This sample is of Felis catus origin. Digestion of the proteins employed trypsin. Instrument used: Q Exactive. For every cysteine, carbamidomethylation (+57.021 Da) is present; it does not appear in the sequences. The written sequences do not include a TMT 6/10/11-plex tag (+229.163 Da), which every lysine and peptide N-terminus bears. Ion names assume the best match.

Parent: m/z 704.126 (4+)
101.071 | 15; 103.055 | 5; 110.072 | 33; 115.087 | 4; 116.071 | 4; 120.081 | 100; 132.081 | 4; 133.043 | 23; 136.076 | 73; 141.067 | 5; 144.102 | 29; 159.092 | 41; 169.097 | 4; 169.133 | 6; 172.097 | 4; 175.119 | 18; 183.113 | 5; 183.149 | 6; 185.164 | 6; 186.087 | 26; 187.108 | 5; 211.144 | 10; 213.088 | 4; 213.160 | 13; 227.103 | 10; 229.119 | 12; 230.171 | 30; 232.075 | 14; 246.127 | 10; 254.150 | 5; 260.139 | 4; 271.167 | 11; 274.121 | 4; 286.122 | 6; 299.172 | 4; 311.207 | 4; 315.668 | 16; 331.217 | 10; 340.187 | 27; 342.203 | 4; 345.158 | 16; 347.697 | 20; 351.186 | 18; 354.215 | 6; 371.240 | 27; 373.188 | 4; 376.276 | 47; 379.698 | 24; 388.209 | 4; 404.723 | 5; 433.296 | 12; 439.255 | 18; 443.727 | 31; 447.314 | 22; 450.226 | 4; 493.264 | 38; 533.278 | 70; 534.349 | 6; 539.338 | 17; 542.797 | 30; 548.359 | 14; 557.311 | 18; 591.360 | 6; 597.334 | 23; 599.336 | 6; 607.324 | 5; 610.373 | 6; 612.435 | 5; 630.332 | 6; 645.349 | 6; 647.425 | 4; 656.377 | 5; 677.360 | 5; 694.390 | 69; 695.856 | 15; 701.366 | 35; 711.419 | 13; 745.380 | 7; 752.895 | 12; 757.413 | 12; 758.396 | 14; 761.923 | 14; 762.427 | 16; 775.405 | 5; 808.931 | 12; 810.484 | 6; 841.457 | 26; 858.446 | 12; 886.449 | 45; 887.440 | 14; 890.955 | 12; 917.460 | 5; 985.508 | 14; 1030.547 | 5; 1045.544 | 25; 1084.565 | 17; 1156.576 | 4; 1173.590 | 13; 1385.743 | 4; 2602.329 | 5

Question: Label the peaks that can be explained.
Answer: imm Q = 101.071, imm F = 120.081, imm C(cam) = 133.043, y1 = 175.119, whole tag = 230.171, y5 2+ = 299.172, b1 = 331.217, int(IAC) = 345.158, y6 2+ = 347.697, y3-NH3 = 354.215, y3 = 371.240, int(CLV) = 373.188, b3 = 533.278, y5 = 597.334, b4 = 630.332, y6-NH3 = 677.360, y6 = 694.390, b5 = 701.366, b6 = 758.396, y14 2+ = 808.931, y7 = 841.457, b7 = 886.449, b8 = 985.508, y9 = 1045.544, b9 = 1084.565, y10-NH3 = 1156.576, y10 = 1173.590, y12 = 1385.743

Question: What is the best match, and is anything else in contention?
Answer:
1. TSDPAGQVVIACLVQGFFPPEPVR (near certain)

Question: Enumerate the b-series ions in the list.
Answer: b1, b3, b4, b5, b6, b7, b8 and b9.